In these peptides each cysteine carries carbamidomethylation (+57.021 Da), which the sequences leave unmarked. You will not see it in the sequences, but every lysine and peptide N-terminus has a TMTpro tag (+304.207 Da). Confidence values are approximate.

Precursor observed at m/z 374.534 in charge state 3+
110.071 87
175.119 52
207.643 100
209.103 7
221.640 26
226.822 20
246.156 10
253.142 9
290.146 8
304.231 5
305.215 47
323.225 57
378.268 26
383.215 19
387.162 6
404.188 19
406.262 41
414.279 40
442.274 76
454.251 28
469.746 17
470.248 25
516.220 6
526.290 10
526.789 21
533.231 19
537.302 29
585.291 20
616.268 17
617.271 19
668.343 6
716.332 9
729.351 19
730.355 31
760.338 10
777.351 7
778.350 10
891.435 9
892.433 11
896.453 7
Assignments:
y1	175.119
y2	246.156
y3	383.215
y4	454.251
y5	585.291
y6	716.332
b1	406.262
b2	537.302
b3	668.343
a1	378.268
immonium H	110.071
intact tag	305.215
ID: TMMAHAR
P(correct): 99%
Chemical formula: C40[13C]7H81N13[15N]2O12S2
Monoisotopic mass: 1120.5806 Da
Backbone bonds with an ion: 6 of 6

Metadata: Proteolysis was carried out with trypsin. These spectra were measured on Orbitrap Fusion Lumos.